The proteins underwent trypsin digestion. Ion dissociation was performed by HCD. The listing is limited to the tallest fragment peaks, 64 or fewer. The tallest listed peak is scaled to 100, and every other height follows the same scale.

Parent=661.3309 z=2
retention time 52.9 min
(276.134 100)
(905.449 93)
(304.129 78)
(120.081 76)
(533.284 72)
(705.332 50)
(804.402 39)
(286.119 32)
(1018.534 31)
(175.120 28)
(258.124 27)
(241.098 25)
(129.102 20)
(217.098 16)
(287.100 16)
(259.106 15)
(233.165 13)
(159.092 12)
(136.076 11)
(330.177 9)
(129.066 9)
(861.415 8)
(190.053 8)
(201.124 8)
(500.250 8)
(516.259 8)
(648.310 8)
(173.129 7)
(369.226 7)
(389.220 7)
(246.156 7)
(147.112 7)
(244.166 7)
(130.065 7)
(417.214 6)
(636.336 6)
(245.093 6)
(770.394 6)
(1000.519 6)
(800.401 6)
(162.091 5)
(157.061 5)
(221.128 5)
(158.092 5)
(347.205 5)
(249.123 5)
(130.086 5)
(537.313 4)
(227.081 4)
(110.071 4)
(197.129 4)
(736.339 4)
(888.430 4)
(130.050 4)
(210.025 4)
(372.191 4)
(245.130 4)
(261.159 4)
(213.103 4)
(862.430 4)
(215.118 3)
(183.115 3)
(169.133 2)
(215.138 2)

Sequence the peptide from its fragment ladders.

For the precursor at m/z 661.3309 in charge state 2+, the neutral mass is 1320.647 Da.

y-ion ladder, read starting at the C-terminus, from H2O plus a proton (19.018):
y1 175.120: +156.102 = R
y2 246.156: +71.036 = A
y3 347.205: +101.049 = T
y4 533.284: +186.079 = W
y5 648.310: +115.026 = D
y6 705.332: +57.022 = G
y7 804.402: +99.070 = V
y8 905.449: +101.047 = T
y9 1018.534: +113.085 = L/I
From: last y ion; to: whole peptide (MH+); difference: 303.12 = a gap (could be M(+15.99) + R, in either order)

Stepping through the b ions from the N-terminus, beginning from a proton (1.007):
b1 157.061: +156.054 = N with the terminal +42.01
b2 304.129: +147.068 = F
b3 417.214: +113.085 = L/I

The peptide comes out as [Acetyl]-NFLTVGDWTAR, calculated mass 1320.646 Da. The masses do not tell L from I, so that choice is not read from the ladders.

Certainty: firm
Identified fragments: y1+ at 175.120, y2+ at 246.156, y3+ at 347.205, y4+ at 533.284, y5+ at 648.310, y6+ at 705.332, y7+ at 804.402, y8+ at 905.449, y9+ at 1018.534, b1+ at 157.061, b2+ at 304.129, b3+ at 417.214, y1-NH3+ at 158.092, y3-NH3+ at 330.177, y4-NH3+ at 516.259, y8-NH3+ at 888.430, y9-H2O+ at 1000.519, b2-H2O+ at 286.119, b2-NH3+ at 287.100, b4-H2O+ at 500.250, a1+ at 129.066, a2+ at 276.134, a3+ at 389.220, internal-TV-CO at 173.129, internal-TV-H2O at 183.115, internal-LT-H2O at 197.129, internal-TV at 201.124, internal-LT at 215.138, internal-FL-CO at 233.165, internal-FL at 261.159, immonium F at 120.081, immonium W at 159.092